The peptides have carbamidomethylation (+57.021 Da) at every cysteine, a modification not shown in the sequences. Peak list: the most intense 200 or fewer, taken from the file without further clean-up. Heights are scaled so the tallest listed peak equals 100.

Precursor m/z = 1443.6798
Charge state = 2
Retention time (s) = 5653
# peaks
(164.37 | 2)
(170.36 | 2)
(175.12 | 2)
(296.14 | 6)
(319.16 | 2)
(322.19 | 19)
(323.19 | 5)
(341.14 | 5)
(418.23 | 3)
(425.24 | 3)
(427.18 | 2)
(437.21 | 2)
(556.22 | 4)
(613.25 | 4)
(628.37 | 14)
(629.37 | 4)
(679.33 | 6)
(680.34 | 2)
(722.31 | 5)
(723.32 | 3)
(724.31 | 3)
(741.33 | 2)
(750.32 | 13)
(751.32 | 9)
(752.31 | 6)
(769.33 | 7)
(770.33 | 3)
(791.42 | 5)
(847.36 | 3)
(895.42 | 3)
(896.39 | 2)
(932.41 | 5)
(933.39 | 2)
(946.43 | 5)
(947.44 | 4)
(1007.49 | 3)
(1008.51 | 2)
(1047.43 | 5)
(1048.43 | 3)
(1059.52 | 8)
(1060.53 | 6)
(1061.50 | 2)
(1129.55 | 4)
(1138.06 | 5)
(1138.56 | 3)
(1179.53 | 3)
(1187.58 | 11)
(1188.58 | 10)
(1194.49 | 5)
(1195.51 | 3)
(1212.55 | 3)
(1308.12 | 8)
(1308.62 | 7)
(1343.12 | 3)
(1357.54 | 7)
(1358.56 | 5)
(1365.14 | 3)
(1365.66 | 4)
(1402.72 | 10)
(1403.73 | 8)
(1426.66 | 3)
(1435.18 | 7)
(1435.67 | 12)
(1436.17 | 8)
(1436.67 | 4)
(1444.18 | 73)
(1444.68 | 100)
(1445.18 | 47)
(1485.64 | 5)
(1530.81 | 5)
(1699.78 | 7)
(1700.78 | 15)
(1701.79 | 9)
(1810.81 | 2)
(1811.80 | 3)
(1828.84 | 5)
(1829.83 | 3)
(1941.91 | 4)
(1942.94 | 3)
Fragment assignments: 175.12 (y1 +R), 322.19 (y2 +F), 437.21 (y3 +D), 679.33 (y5 +IE), 895.42 (y7 +TD), 1212.55 (y10 +STE), 1699.78 (y14), 613.25 (b6), 750.32 (b7 +H), 847.36 (b8 +P), 946.43 (b9 +V), 1059.52 (b10 +I), 1187.58 (b11 +Q), 1195.51 (y10-17), 1810.81 (y15-17), 1435.18 (prec-17^2), 341.14 (internal-PQD), 323.19 (y2 13C), 680.34 (y5 13C), 751.32 (b7 13C), 947.44 (b9 13C), 1060.53 (b10 13C), 1188.58 (b11 13C), 1435.67 (prec-17^2 13C), 1436.17 (prec-17^2 13C2), 1436.67 (prec-17^2 13C3), 1700.78 (y14 13C), 1701.79 (y14 13C2), 1811.80 (y15-17 13C)
Best hit: SANPQDHPVIQPNYLSTETDIEDFR
Confidence in the match: secure
Mods: none
Molecular formula: C125H188N34O45
Matched intensity: 31%
Bond coverage: 12 of 24
Protein: Choline dehydrogenase, mitochondrial (CHDH, Q8NE62)
Residues: 439-463
Precursor neutral mass: 2885.345 Da
Probably co-isolated: GTHMENVYDFYKPNLASEYPIVDGK [z=2] - 296.14 (b3), 319.16 (y3), 418.23 (y4), 427.18 (b4), 556.22 (b5), 628.37 (y6), 769.33 (b7), 791.42 (y7), 1194.49 (b10), 1357.54 (b11), 1402.72 (y13), 1485.64 (b12), 1530.81 (y14)

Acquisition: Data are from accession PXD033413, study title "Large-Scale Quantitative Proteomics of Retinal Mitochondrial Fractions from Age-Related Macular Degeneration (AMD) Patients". Material from Homo sapiens was analysed. Conditions of this sample: material: retinal pigment epithelium, organelle-enriched fraction; clinical group: early AMD (Minnesota Grading System stage 2). The enzyme used for digestion was trypsin. The peptides were measured on Orbitrap Fusion Lumos.